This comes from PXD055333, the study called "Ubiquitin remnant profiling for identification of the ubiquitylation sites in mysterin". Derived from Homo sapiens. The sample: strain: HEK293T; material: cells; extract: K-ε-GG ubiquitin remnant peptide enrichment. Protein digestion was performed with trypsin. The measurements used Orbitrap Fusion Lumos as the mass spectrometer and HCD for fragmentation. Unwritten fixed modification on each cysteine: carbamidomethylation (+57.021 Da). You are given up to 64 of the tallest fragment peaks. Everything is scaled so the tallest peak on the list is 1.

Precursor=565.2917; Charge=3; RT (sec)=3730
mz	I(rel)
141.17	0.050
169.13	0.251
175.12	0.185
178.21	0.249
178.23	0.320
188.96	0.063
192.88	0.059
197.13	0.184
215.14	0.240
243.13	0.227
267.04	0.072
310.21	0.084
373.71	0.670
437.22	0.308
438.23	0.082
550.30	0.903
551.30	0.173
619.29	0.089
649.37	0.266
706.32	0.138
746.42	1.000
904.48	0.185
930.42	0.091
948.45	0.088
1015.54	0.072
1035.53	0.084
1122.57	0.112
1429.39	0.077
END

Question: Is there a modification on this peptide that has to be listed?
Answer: Affirmative: a diglycine remnant of ubiquitin on K4.

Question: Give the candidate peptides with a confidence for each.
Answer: IESK[GG]SMSAPVIFDR
Assignment confidence: very high

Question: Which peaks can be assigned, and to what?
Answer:
ion	m/z
int(PV-CO)	169.13
y1	175.12
int(PV)	197.13
a2	215.14
b2	243.13
int(PVI)	310.21
y6++	373.71
y3	437.22
y4	550.30
y5	649.37
y6	746.42
y8	904.48
b8-H2O	930.42
b8	948.45
y9	1035.53
y10	1122.57

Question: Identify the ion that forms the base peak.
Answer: The signal at m/z 746.42 is annotated y6: the last 6 residues (PVIFDR), charge 1+.